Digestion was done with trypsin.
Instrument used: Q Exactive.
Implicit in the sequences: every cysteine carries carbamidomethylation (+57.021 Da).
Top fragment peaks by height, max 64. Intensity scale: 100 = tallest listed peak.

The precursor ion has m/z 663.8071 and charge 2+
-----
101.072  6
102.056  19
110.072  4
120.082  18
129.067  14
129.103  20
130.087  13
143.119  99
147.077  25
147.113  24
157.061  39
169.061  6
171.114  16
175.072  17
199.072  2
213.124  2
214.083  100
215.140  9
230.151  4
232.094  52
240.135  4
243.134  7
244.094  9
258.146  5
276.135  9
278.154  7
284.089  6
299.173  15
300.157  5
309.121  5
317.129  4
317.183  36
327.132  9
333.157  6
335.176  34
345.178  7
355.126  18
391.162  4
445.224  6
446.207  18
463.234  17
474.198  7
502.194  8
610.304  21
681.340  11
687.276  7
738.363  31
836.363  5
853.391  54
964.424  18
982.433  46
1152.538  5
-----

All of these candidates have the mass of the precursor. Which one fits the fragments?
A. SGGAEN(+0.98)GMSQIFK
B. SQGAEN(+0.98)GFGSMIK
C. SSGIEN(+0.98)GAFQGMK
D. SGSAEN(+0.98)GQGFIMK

Chosen: C (SSGIEN(+0.98)GAFQGMK).

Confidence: 99%
Peaks accounted for: 214.083 (b3-H2O), 143.119 (internal GI-CO), 853.391 (y8), 232.094 (b3), 982.433 (y9), 157.061 (b2-H2O), 317.183 (a4), 335.176 (y3), 738.363 (y7), 147.077 (a2), 147.113 (y1), 610.304 (y5), 129.103 (y1-H2O), 102.056 (imm. E), 446.207 (y4-NH3), 120.082 (imm. F), 964.424 (y9-H2O), 463.234 (y4), 175.072 (b2), 171.114 (internal GI), 129.067 (internal GA), 130.087 (y1-NH3), 681.340 (y6), 276.135 (internal FQ), 215.140 (internal IE-CO), 244.094 (internal N(+0.98)GA), 243.134 (internal IE), 278.154 (y2), 345.178 (b4), 101.072 (imm. Q), 333.157 (internal FQG), 445.224 (y4-H2O), 1152.538 (y11), 836.363 (y8-NH3), 300.157 (internal GIE), 258.146 (internal SGI), 240.135 (internal SGI-H2O), 391.162 (internal N(+0.98)GAF), 317.129 (internal QGM)